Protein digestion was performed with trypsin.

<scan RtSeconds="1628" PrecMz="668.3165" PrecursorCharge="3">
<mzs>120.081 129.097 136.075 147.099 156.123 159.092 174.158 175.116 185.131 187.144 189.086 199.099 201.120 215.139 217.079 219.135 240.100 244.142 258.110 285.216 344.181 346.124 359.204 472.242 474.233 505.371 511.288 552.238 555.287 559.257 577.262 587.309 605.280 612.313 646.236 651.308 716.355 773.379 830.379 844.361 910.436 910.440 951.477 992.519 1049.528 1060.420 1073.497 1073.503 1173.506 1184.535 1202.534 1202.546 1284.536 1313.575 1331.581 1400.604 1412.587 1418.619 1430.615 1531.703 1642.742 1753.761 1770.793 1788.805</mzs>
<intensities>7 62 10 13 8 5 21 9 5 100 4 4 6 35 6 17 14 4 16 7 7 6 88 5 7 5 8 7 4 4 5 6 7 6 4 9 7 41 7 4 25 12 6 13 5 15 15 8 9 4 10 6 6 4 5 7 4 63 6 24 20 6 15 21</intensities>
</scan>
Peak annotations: {"a2": 187.144, "y3": 359.204, "y12": 1418.619, "y7": 773.379, "b2": 215.139, "y8": 910.436, "y13": 1531.703, "y15": 1788.805, "y14-17": 1642.742, "int(EQ)": 258.110, "y15-18": 1770.793, "int(EQ-18)": 240.100, "imm(Y)": 136.075, "y1": 175.116, "y9": 1073.503, "y6": 716.355, "b3": 344.181, "y14^2": 830.379, "y12-18": 1400.604, "y4": 474.233, "y10": 1202.546, "y5": 587.309, "int(SEE)": 346.124, "y11": 1331.581, "b4": 472.242, "y10-18": 1184.535, "y2-18": 244.142, "y11-18": 1313.575}
Interpretation: TLEQISEEYHGEIDPSR, 99%
Modified residues: none
Formula: C85H131N23O33
Calculated monoisotopic mass: 2001.9280 Da
Share of listed intensity explained: 63%
Backbone bonds with an ion: 14 of 16